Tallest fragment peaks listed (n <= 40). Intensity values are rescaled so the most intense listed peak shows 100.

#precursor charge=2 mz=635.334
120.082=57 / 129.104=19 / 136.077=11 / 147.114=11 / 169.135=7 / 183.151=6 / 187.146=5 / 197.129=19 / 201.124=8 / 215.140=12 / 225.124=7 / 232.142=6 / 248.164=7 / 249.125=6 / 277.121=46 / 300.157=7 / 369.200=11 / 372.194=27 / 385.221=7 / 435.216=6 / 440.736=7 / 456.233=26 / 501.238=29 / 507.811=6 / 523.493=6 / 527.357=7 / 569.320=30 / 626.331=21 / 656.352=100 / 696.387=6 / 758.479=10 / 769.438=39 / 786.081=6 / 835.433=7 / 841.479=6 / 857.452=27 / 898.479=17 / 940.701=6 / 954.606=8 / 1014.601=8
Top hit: (pyro)-QLFEISLSHGR, 99%
Modifications: cyclisation to pyroglutamate on the N-terminus; Calculated mass: 1268.6513 Da; Intensity explained: 70%
Fragment ions: immonium F 120.08, a2+ 197.13, internal-IS 201.12, b2+ 225.12, y2+ 232.14, internal-FE-CO 249.13, internal-FE 277.12, y3+ 369.20, b3+ 372.19, y7++ 385.22, y8-H2O++ 440.74, y4+ 456.23, b4+ 501.24, y5+ 569.32, precursor-H2O++ 626.33, y6+ 656.35, y7+ 769.44, y8+ 898.48

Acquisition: The sample was sourced from Homo sapiens. Note that fragmentation was by HCD.